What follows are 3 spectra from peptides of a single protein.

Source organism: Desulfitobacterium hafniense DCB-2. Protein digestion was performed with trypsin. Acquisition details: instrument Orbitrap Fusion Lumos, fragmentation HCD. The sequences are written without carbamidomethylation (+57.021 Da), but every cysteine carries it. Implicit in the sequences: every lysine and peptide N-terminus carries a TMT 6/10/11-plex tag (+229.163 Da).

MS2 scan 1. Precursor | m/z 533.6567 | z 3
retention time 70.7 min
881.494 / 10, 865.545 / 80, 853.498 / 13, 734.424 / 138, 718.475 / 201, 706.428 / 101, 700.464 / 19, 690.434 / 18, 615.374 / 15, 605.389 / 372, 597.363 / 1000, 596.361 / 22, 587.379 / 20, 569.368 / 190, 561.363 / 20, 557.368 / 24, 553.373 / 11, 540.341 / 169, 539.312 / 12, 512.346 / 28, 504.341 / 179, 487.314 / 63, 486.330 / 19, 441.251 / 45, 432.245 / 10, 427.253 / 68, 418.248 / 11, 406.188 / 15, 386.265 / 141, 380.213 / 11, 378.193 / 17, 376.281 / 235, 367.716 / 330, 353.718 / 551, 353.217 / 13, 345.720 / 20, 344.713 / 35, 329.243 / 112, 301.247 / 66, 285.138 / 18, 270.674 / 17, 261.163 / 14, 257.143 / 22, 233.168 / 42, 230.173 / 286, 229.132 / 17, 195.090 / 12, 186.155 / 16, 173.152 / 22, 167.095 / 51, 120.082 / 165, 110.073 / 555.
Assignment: VGPGGHFLTQK
Match probability: 0.99
Fragment matches:
110.07 H immonium
120.08 F immonium
167.10 int. GH-28
195.09 int. GH
230.17 cleaved tag
233.17 int. FL-28
257.14 int. HF-28
261.16 int. FL
285.14 int. HF
301.25 a1
329.24 b1
367.72 b6^2
376.28 y1
386.27 b2
432.25 b7-18^2
441.25 b7^2
486.33 y2-18
487.31 y2-17
504.34 y2
512.35 a4
539.31 b9-18^2
540.34 b4
569.37 a5
587.38 y3-18
597.36 b5
605.39 y3
700.46 y4-18
706.43 a6
718.48 y4
734.42 b6
853.50 a7
865.55 y5
881.49 b7

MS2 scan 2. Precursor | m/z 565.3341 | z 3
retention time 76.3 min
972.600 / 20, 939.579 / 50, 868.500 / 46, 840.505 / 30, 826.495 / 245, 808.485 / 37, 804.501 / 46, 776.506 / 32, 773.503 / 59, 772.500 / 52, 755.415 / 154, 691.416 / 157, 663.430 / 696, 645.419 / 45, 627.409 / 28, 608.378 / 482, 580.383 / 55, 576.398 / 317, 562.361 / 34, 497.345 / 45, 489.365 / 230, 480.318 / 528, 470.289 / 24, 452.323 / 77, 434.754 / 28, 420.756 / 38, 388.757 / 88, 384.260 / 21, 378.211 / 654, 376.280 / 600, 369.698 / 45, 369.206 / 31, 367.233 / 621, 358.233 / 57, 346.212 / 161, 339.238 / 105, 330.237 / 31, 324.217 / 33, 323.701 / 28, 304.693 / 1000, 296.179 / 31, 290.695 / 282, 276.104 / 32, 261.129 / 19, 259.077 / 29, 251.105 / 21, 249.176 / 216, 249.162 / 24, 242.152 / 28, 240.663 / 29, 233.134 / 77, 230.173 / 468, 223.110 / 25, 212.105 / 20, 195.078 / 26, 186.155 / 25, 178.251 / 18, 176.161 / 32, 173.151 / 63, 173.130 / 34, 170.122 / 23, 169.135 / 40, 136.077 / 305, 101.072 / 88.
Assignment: HLQM[Oxidation]LYSSIK
Match probability: 0.99
Fragment matches:
101.07 Q immonium
136.08 Y immonium
223.11 int. YS-28
230.17 cleaved tag
233.13 int. M[Oxidation]L-28
240.66 b2^2
242.15 int. LQ
251.11 int. YS
261.13 int. M[Oxidation]L
276.10 int. QM[Oxidation]
296.18 b3-17^2
304.69 b3^2
339.24 a1
367.23 b1
369.21 b4-18^2
369.70 b4-17^2
376.28 y1
378.21 b4^2
434.75 b5^2
452.32 a2
470.29 y6^2
480.32 b2
489.37 y2
576.40 y3
580.38 a3
608.38 b3
645.42 y4-18
663.43 y4
691.42 b4-64
755.42 b4
804.50 b5-64
808.49 y5-18
826.50 y5
840.51 a5
868.50 b5
939.58 y6

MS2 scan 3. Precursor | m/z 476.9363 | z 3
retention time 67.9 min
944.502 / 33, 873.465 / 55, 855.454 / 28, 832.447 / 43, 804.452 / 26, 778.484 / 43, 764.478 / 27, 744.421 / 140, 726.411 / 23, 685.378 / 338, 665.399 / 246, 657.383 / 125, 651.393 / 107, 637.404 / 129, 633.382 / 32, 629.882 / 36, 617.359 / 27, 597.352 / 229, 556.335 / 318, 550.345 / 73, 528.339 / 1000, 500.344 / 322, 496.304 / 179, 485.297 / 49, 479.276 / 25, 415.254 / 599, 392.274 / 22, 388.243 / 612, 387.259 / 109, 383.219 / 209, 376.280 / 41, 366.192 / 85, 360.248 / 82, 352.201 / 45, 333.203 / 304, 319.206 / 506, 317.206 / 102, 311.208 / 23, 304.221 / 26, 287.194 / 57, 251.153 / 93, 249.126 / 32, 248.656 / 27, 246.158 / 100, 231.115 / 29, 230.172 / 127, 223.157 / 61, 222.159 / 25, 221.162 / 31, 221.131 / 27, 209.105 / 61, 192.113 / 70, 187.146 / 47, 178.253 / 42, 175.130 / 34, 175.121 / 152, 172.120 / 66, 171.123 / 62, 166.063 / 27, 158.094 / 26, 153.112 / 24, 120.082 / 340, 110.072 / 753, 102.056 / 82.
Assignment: SAPAEFTLHAR
Match probability: 0.99
Fragment matches:
102.06 E immonium
110.07 H immonium
120.08 F immonium
158.09 y1-17
175.12 y1
192.11 y3^2
209.11 int. HA
221.13 int. FT-28
223.16 int. LH-28
230.17 cleaved tag
231.12 int. FT-18
246.16 y2
248.66 y4^2
249.13 int. FT
251.15 int. LH
317.21 b1
352.20 int. TLH
360.25 a2
366.19 y3-17
383.22 y3
388.24 b2
479.28 y4-17
485.30 b3
496.30 y4
528.34 a4
556.34 b4
597.35 y5
657.38 a5
685.38 b5
726.41 y6-18
744.42 y6
804.45 a6
832.45 b6
855.45 y7-18
873.47 y7
944.50 y8

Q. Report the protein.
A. Glycine betaine methyltransferase (mtgB, Q24SP7).

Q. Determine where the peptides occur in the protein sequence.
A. SAPAEFTLHAR (68-78), HLQMLYSSIK (149-158), VGPGGHFLTQK (396-406).

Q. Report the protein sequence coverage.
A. Coverage 7% (32/479 residues).